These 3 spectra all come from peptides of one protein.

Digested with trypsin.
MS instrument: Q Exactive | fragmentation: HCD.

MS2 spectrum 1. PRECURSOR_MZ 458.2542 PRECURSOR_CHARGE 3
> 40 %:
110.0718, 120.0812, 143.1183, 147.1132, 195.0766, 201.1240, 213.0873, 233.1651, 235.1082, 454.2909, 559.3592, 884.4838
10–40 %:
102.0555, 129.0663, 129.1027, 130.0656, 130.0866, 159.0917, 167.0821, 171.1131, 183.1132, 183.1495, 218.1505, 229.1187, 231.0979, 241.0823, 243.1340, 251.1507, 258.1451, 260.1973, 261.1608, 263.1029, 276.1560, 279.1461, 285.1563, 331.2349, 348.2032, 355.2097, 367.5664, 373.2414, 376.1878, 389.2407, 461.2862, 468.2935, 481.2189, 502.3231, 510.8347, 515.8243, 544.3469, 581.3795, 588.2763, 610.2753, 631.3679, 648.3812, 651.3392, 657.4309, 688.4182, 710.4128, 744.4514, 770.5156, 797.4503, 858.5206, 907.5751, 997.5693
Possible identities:
1. LDFISSELIHAK | 99%
Fragment annotation: 102.0555 (imm E); 110.0718 (imm H); 120.0812 (imm F); 129.1027 (y1-18); 130.0866 (y1-17); 147.1132 (y1); 201.1240 (a2); 218.1505 (y2); 229.1187 (b2); 355.2097 (y3); 376.1878 (b3); 468.2935 (y4); 581.3795 (y5); 797.4503 (y7); 884.4838 (y8); 997.5693 (y9)

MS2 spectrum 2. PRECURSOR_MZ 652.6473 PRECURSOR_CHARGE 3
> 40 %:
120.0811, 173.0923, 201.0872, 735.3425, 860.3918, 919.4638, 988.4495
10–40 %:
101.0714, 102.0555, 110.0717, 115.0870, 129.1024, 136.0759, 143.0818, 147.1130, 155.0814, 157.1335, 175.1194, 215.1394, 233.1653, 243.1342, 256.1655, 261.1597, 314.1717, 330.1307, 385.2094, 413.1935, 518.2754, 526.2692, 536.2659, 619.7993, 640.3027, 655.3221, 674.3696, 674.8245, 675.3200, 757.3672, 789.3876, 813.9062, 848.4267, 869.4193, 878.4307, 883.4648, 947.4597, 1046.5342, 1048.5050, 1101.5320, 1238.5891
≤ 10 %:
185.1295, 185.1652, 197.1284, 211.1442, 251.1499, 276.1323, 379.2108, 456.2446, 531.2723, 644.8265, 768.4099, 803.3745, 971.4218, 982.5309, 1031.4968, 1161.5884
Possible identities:
1. AEELFQHLQGYNSTYR | 99%
Fragment annotation: 101.0714 (imm Q); 102.0555 (imm E); 110.0717 (imm H); 120.0811 (imm F); 136.0759 (imm Y); 173.0923 (a2); 175.1194 (y1); 201.0872 (b2); 215.1394 (internal EL-28); 233.1653 (internal LF-28); 243.1342 (internal EL); 251.1499 (internal HL); 261.1597 (internal LF); 276.1323 (internal FQ); 330.1307 (b3); 379.2108 (internal QHL); 413.1935 (internal FQH); 526.2692 (y4); 619.7993 (y10(2+)); 640.3027 (y5); 674.8245 (y11-18(2+)); 675.3200 (y11-17(2+)); 757.3672 (y12(2+)); 803.3745 (y6); 813.9062 (y13(2+)); 860.3918 (y7); 869.4193 (y14-18(2+)); 878.4307 (y14(2+)); 971.4218 (y8-17); 988.4495 (y8); 1101.5320 (y9); 1238.5891 (y10)

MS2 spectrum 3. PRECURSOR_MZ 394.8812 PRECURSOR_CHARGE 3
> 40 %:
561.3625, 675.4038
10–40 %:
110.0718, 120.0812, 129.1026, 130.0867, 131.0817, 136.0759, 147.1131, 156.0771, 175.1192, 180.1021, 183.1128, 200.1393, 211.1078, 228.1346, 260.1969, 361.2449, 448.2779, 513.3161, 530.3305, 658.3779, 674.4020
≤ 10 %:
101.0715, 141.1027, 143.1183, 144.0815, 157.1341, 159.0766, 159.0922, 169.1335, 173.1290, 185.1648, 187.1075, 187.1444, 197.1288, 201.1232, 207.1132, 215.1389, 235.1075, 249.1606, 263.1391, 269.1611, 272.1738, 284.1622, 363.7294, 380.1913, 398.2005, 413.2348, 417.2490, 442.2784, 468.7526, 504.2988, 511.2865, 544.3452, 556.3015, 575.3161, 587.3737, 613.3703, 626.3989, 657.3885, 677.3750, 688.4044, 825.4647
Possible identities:
1. ASAQHLEWLK | 99%
Fragment annotation: 101.0715 (imm Q); 110.0718 (imm H); 129.1026 (y1-18); 130.0867 (y1-17); 131.0817 (a2); 147.1131 (y1); 159.0766 (b2); 159.0922 (imm W); 260.1969 (y2); 413.2348 (y6(2+)); 468.7526 (y7-17(2+)); 556.3015 (y9(2+)); 575.3161 (y4); 688.4044 (y5); 825.4647 (y6)

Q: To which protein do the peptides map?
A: RING-type E3 ubiquitin transferase (RNF213, A0A8V1ALH0, Gallus gallus).